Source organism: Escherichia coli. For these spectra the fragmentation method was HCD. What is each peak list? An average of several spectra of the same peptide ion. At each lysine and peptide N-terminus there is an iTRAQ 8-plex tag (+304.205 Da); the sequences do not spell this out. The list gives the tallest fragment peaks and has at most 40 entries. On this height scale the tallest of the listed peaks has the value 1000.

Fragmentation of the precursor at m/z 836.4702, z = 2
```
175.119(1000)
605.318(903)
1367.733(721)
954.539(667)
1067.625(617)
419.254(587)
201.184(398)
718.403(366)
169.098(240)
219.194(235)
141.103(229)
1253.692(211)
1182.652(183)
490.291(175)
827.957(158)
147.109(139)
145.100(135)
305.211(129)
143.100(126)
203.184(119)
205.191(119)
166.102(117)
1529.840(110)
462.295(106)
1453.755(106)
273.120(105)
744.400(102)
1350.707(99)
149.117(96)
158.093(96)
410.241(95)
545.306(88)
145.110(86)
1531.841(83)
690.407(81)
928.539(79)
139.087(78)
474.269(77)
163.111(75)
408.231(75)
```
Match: NADLPLAQAAIDR
Chance of being right: 99%
Next best: none close
PTMs: only the fixed ones
Monoisotopic mass: 1670.9258 Da
Cleavages seen: 8 of 12
Residues whose order the peaks leave open: P5-L6, A7-Q8, A10-D12
Peak labels: 175.119 [y1] | 474.269 [y4] | 545.306 [y5] | 744.400 [y7] | 954.539 [y9] | 1067.625 [y10] | 1182.652 [y11] | 1253.692 [y12] | 419.254 [b1] | 490.291 [b2] | 605.318 [b3] | 718.403 [b4] | 928.539 [b6] | 158.093 [y1-NH3] | 273.120 [y2-NH3] | 462.295 [a2] | 690.407 [a4] | 827.957 [precursor-NH3 2+] | 410.241 [internal PLAQ] | 305.211 [tag ion]